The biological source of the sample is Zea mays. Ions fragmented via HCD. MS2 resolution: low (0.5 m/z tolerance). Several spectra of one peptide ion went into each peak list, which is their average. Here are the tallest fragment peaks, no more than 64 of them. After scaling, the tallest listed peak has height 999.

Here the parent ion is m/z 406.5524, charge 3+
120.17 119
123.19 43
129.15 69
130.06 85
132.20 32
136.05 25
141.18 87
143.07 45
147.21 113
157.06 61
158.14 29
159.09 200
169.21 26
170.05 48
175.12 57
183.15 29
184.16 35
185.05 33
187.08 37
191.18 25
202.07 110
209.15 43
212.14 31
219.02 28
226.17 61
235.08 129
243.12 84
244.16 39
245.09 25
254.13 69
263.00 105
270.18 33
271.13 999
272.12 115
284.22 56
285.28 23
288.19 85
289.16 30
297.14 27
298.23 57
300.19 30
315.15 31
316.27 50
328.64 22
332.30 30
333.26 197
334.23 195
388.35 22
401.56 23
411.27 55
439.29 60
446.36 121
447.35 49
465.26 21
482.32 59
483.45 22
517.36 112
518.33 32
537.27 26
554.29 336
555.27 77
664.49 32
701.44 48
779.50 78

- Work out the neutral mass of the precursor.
  1216.635 Da, where the mass equals 3 times (m/z − 1.00728).

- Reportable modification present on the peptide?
  No reportable modification.

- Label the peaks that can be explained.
  147.21 y(1) +K
333.26 y(2) +W
446.36 y(3) +L
517.36 y(4) +A
664.49 y(5) +F
779.50 y(6) +D
271.13 b(2) +RN
439.29 b(4) +PA
554.29 b(5) +D
701.44 b(6) +F
130.06 y(1)-NH3
254.13 b(2)-NH3
243.12 a(2)
120.17 imm(F)
159.09 imm(W)
447.35 y(3) 13C
518.33 y(4) 13C
555.27 b(5) 13C

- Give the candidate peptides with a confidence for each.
  RNPADFALWK [high, 99%]

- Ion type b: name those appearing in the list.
  b2, b4, b5 and b6.

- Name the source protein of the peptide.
  Cysteine--tRNA ligase CPS1, chloroplastic/mitochondrial (CPS1, A0A1D6LAG9), residues 240 to 249.

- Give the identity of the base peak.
  m/z 271.13, ion b(2), the first 2 residues (RN), charge 1+.